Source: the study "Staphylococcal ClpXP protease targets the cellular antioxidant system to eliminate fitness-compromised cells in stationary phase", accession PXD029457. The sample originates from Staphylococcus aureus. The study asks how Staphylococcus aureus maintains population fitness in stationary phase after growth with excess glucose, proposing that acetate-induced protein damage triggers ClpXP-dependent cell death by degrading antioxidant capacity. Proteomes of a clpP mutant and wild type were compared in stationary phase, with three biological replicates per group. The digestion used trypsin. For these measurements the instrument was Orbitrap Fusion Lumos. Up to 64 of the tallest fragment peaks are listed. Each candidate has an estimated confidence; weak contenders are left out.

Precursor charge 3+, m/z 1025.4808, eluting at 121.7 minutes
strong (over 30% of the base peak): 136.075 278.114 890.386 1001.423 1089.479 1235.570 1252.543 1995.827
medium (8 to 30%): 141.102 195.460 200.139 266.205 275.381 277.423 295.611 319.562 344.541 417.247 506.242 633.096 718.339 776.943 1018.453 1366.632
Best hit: YNIVGTVQNVDDYVEIYAQGDDADIER (0.90)
Modifications: none; Molecular formula: C133H200N34O50; Calculated mass: 3073.4153 Da; Precursor error: +1.7 ppm; Matched intensity: 61%; Bond coverage: 7 of 26; Organism: Staphylococcus aureus; Precursor neutral mass: 3073.421 Da; Cleavage: one end was not made by the enzyme
What each peak is: 136.075: imm Y | 278.114: b2 | 417.247: y3 | 718.339: y6 | 890.386: y8 | 1001.423: y9-NH3 | 1018.453: y9 | 1089.479: y10 | 1252.543: y11